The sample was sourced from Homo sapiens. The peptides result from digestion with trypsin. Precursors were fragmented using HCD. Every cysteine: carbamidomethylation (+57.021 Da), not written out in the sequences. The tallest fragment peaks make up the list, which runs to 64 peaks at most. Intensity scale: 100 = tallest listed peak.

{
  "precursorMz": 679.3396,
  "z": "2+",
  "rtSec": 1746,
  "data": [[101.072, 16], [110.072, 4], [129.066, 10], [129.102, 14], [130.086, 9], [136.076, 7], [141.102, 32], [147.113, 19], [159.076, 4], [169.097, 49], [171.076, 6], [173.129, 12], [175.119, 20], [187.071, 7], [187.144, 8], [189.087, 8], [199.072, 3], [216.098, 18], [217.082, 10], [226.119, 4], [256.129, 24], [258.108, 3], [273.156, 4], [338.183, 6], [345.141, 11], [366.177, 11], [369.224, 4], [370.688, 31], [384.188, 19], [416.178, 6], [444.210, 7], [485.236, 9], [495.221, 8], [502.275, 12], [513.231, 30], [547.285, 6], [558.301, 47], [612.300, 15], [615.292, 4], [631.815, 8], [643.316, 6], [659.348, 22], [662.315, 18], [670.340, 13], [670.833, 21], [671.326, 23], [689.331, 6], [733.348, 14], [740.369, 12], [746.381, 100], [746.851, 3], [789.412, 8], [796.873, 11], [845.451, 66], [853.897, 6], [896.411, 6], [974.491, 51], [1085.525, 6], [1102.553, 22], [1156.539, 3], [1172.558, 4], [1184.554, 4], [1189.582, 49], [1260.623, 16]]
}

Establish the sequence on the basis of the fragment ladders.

The precursor is at m/z 679.3396, its charge is 2+, and its neutral mass is 1356.665 Da.

With water plus a proton (19.018) as the starting point, the y ladder from the C-terminus reads:
y1 175.119: +156.101 = R
y(n) 558.301: +383.182 = an unassigned stretch
y(n) 659.348: +101.047 = T
y(n) 746.381: +87.033 = S
y(n) 845.451: +99.070 = V
y(n) 974.491: +129.040 = E
y(n) 1102.553: +128.062 = Q
y(n) 1189.582: +87.029 = S
y(n) 1260.623: +71.041 = A
Gap between the last y ion and the whole peptide (MH+): 97.05 = P

b ions in order from the N-terminus, measured from a proton (1.007):
b2 169.097: +168.090 = perhaps A + P (order unknown)
b3 256.129: +87.032 = S
b4 384.188: +128.059 = Q
b5 513.231: +129.043 = E
b6 612.300: +99.069 = V

Combined: PASQEVST[383.182 Da]R. These steps give only the mass of each gap.

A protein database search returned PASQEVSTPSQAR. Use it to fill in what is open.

383.182 = PSQA (calculated 383.180)
Calculated mass 1356.663 Da; observed 1356.665 Da.

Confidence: 99%
Peak identities: 175.119 = y1 | 558.301 = y5 | 659.348 = y6 | 746.381 = y7 | 845.451 = y8 | 974.491 = y9 | 1102.553 = y10 | 1189.582 = y11 | 1260.623 = y12 | 169.097 = b2 | 256.129 = b3 | 384.188 = b4 | 513.231 = b5 | 612.300 = b6 | 1085.525 = y10-NH3 | 1172.558 = y11-NH3 | 366.177 = b4-H2O | 495.221 = b5-H2O | 141.102 = a2 | 485.236 = a5 | 670.340 = prec-H2O++ | 670.833 = prec-NH3++ | 159.076 = internal-AS | 171.076 = internal-ST-H2O | 189.087 = internal-ST | 216.098 = internal-SQ | 258.108 = internal-QE | 345.141 = internal-SQE | 416.178 = internal-ASQE | 444.210 = internal-SQEV | 101.072 = Q immonium